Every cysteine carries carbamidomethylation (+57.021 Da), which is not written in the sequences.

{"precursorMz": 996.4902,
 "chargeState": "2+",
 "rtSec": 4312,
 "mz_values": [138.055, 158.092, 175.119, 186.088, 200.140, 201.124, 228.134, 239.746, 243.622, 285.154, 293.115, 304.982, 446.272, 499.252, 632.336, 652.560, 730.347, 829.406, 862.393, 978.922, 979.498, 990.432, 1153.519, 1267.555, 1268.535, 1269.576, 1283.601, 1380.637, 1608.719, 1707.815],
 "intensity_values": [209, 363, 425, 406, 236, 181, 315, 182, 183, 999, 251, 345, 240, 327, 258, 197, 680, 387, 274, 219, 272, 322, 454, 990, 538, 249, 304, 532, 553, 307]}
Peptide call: NAVVDLINYQDDADVATR
Assignment confidence: 0.99
Could also be: none close
Chemical formula: C84H134N24O32 | Theoretical neutral mass: 1990.9596 Da | Precursor error: +3.1 ppm | Bond coverage: 10 of 17 | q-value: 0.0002 | Precursor neutral mass: 1990.966 Da | Order not shown by the fragments: N1-A2, V4-D5, Y9-Q10, A13-D14, V15-T17
Annotation:
  285.154 b3
  1267.555 y11
  730.347 y7-NH3
  1380.637 y12
  1153.519 y10
  175.119 y1
  186.088 b2
  158.092 a2
  499.252 b5
  228.134 int. IN
  1707.815 y15
  862.393 y8
  632.336 y6
  446.272 y4
  200.140 int. IN-CO

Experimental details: Digestion enzyme: trypsin. Acquisition: HCD on Q Exactive HF-X.